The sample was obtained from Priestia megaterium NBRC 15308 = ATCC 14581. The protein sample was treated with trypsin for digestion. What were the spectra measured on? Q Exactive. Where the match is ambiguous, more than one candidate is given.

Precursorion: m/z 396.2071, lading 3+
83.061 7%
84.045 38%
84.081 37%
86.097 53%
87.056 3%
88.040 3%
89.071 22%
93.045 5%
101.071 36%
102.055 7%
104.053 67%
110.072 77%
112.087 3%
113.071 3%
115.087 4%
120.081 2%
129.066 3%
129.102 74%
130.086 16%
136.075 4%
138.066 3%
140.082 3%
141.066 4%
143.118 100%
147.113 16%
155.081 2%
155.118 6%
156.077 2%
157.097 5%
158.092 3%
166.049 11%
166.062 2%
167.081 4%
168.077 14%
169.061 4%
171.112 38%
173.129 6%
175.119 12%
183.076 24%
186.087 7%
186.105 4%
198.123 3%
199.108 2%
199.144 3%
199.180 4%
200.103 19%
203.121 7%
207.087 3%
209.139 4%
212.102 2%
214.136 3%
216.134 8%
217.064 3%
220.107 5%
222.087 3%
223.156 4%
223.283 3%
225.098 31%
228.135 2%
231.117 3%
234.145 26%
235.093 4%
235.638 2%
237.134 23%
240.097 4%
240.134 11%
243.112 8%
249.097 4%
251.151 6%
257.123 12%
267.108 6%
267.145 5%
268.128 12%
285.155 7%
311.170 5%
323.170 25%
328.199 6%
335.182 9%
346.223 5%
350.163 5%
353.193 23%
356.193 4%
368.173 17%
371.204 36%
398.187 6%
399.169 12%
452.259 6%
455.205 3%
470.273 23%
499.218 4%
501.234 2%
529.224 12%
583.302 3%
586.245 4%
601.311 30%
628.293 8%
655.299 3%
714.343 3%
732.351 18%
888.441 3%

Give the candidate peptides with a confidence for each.
VAQGVMMVHSK
Conf.: confident, 99%

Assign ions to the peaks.
143.118 [a2] | 110.072 [immonium H] | 129.102 [y1-H2O] | 104.053 [immonium M] | 84.045 [immonium Q-NH3] | 171.112 [b2] | 84.081 [immonium K-NH3] | 101.071 [immonium Q] | 371.204 [y3] | 225.098 [int HS] | 601.311 [y5] | 234.145 [y2] | 470.273 [y4] | 237.134 [int VH] | 353.193 [y3-H2O] | 200.103 [int AQ] | 732.351 [y6] | 368.173 [int MVH] | 147.113 [y1] | 130.086 [y1-NH3] | 257.123 [int AQG] | 216.134 [y2-H2O] | 186.087 [int QG] | 285.155 [int QGV] | 203.121 [int VM-CO] | 452.259 [y4-H2O] | 328.199 [a4] | 157.097 [int GV] | 356.193 [b4] | 186.105 [y3++] | 209.139 [int VH-CO] | 499.218 [int MMVH] | 583.302 [y5-H2O] | 207.087 [int HS-H2O] | 714.343 [y6-H2O] | 158.092 [int QG-CO] | 231.117 [int VM] | 888.441 [y8] | 455.205 [int MVHS] | 235.638 [y4++]

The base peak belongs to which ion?
What appears at m/z 143.118 is a2, namely the first 2 residues (VA), charge 1+, minus CO.

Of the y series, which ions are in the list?
y1, y2, y3, y4, y5, y6 and y8.

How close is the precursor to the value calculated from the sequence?
The calculated value is m/z 396.2072, and the resulting error is -0.3 ppm.

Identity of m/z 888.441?
The identity of the m/z 888.441 peak is y8: the last 8 residues (GVMMVHSK), charge 1+.